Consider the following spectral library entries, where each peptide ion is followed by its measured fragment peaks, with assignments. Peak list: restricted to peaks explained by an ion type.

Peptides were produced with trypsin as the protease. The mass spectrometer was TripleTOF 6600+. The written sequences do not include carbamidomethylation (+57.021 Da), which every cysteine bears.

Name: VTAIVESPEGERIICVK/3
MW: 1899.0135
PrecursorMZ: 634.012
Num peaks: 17
183.114 12 b2-H2O
201.121 17 b2
254.150 41 b3-H2O
284.195 6 AIV internal
286.178 17 TAI internal
357.248 16 a4
385.241 35 b4
406.210 6 y3
484.309 15 b5
700.360 4 y12-NH3(2+)
850.458 75 y15(2+)
1200.631 9 y10
1287.678 24 y11
1416.713 41 y12
1515.784 100 y13
1628.873 38 y14
1800.963 17 y16
Probability correct: 0.99